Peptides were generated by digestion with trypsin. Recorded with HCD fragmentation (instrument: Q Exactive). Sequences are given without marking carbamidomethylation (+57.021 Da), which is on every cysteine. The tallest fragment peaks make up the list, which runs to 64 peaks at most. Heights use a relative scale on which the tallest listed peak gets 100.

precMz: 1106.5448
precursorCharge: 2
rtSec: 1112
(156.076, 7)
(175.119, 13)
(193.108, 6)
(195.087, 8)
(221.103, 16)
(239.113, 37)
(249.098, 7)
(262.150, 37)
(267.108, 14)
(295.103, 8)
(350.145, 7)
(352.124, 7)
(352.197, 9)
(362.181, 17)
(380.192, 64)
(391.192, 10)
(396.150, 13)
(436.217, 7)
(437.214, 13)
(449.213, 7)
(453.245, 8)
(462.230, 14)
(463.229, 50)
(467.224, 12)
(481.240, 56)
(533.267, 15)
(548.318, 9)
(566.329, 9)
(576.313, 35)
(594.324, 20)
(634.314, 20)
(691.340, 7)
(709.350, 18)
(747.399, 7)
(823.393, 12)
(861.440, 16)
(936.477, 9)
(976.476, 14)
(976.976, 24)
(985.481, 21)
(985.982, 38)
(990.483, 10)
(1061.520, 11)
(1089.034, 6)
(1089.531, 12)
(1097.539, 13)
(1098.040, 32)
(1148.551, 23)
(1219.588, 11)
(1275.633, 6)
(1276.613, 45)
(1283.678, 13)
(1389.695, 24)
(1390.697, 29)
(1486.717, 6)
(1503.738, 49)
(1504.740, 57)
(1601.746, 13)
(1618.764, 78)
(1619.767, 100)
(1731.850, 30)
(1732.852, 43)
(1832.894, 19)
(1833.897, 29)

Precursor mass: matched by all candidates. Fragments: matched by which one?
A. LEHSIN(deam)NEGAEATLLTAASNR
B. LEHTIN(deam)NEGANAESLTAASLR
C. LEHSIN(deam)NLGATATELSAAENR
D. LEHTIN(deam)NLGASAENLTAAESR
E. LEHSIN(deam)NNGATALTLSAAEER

Candidate D. The number of matched b and y ions is 5 for A, 12 for B, 7 for C, 25 for D and 5 for E.

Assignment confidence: 99%
Peaks accounted for: y(1) 175.119, y(2) 262.150, y(3) 391.192, y(4) 462.230, y(5) 533.267, y(6) 634.314, y(7) 747.399, y(8) 861.440, y(9) 990.483, y(10) 1061.520, y(11) 1148.551, y(12) 1219.588, y(13) 1276.613, y(14) 1389.695, y(15) 1503.738, y(16) 1618.764, y(17) 1731.850, y(18) 1832.894, y(19)++ 985.481, b(3) 380.192, b(4) 481.240, b(5) 594.324, b(6) 709.350, b(7) 823.393, b(8) 936.477, y(15)-NH3 1486.717, y(16)-NH3 1601.746, y(19)-NH3++ 976.976, b(3)-H2O 362.181, b(4)-H2O 463.229, b(5)-H2O 576.313, b(6)-H2O 691.340, b(9)-NH3 976.476, b(17)-H2O 1732.852, a(3) 352.197, a(4) 453.245, a(5) 566.329, precursor-H2O++ 1097.539, precursor-NH3++ 1098.040, internal HT-H2O 221.103, internal HT 239.113, internal EH-H2O 249.098, internal EH 267.108, internal HTIN(deam) 467.224, y(19)++ isotope 985.982, y(14) isotope 1390.697, y(15) isotope 1504.740, y(16) isotope 1619.767, y(18) isotope 1833.897